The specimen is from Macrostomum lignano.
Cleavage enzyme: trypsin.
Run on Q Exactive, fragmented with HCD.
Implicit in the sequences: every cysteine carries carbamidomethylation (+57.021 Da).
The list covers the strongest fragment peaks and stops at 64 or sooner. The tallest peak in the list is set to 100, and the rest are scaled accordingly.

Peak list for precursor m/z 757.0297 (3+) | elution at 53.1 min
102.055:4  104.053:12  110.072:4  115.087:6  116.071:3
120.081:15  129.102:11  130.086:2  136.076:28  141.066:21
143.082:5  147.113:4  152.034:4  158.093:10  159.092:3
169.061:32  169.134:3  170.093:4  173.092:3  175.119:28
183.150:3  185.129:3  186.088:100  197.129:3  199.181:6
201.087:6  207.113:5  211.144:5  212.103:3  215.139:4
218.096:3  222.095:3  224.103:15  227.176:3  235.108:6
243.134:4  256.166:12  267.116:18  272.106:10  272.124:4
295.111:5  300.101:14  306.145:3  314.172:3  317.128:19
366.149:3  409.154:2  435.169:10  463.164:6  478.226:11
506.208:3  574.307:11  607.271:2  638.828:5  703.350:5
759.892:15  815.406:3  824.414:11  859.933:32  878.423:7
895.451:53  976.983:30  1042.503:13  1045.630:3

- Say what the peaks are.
  175.12: y(1)+
478.23: y(4)+
607.27: y(5)+
878.42: y(8)+
574.31: y(10)++
638.83: y(11)++
703.35: y(12)++
759.89: y(13)++
824.41: y(14)++
859.93: y(15)++
895.45: y(16)++
976.98: y(17)++
1042.50: y(18)++
186.09: b(2)+
317.13: b(3)+
815.41: y(14)-H2O++
169.06: b(2)-NH3+
300.10: b(3)-NH3+
463.16: b(4)-NH3+
158.09: a(2)+
115.09: int(AA-CO)
143.08: int(AA)
173.09: int(AE-CO)
201.09: int(AE)
207.11: int(YA-CO)
215.14: int(EL-CO)
235.11: int(YA)
243.13: int(EL)
267.12: int(MY-CO)
272.12: int(AAE)
295.11: int(MY)
306.15: int(YAA)
314.17: int(AEL)
366.15: int(MYA)
409.15: int(NMY)
102.06: Imm-E
104.05: Imm-M
136.08: Imm-Y

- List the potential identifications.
  - ANMYAAELEELRASLESSER (confident, 99%)

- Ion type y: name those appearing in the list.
  y1, y4, y5, y8, y10, y11, y12, y13, y14, y15, y16, y17 and y18.

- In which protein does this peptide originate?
  Paramyosin (A0A1I8JI03), residues 1704 to 1723; number of other genes with the same peptide: 3.

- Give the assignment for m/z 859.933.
  Peak m/z 859.933 -> y(15)++: the last 15 residues (AELEELRASLESSER), charge 2+.